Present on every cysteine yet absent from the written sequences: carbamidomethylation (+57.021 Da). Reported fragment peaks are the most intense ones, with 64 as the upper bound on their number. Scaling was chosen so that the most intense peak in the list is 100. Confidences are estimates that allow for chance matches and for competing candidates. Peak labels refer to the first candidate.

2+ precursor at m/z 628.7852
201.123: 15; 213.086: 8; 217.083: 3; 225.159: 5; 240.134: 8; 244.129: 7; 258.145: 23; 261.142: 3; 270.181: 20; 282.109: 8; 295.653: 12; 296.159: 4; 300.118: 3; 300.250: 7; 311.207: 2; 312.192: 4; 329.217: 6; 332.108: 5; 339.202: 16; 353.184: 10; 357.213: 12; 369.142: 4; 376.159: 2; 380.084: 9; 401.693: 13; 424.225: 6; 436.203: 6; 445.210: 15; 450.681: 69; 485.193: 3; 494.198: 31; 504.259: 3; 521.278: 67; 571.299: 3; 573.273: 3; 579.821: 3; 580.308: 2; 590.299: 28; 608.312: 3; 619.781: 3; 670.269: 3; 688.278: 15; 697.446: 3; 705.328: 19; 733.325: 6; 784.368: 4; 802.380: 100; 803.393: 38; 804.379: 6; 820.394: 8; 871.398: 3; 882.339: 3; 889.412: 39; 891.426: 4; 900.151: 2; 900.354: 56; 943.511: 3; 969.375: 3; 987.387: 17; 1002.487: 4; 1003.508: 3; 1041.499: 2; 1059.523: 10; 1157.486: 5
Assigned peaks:
* 353.184 = y3
* 424.225 = y4
* 521.278 = y5
* 688.278 = y6
* 900.354 = y8
* 450.681 = y8++
* 987.387 = y9
* 494.198 = y9++
* 1157.486 = y11
* 270.181 = b3
* 357.213 = b4
* 590.299 = y6-H3PO4
* 670.269 = y6-H2O
* 295.653 = y6-H3PO4++
* 705.328 = y7-H3PO4
* 802.380 = y8-H3PO4
* 882.339 = y8-H2O
* 401.693 = y8-H3PO4++
* 889.412 = y9-H3PO4
* 969.375 = y9-H2O
* 445.210 = y9-H3PO4++
* 485.193 = y9-H2O++
* 1002.487 = y10-H3PO4
* 1059.523 = y11-H3PO4
* 339.202 = b4-H2O
* 329.217 = a4
* 619.781 = parent-H2O++
* 201.123 = int(LS)
* 213.086 = int(PD)
* 240.134 = int(GLS-H2O)
* 258.145 = int(GLS)
* 282.109 = int(SPD-H2O)
* 300.118 = int(SPD)
* 380.084 = int(PDS[Phospho])
ID: VGLSPDS[Phospho]PAGDR[Label:13C(6)] [99%]
Modifications: phosphorylation on S7 and a heavy SILAC label on R12
Precursor error: +1.4 ppm
Share of listed intensity explained: 81%
Bonds covered: 7 of 11
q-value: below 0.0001
Protein: Caskin-2 (CASKIN2, Q8WXE0)
Position in protein: 390-401
Order not fixed by the main ion series: G2-L3, P5-D6, G10-R12

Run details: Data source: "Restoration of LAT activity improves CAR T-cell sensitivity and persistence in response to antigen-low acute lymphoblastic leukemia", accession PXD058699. The analysed material came from Homo sapiens. Conditions of this sample: strain: Jurkat (CD22BBz CAR clone) co-incubated with NALM6; material: cells; time: 15 min co-incubation; extract: phosphopeptides (TiO2 and Fe-NTA enrichment); fraction: high pH fraction 5. The enzyme used for digestion was trypsin. Spectra were acquired by HCD fragmentation; the instrument was Q Exactive HF-X.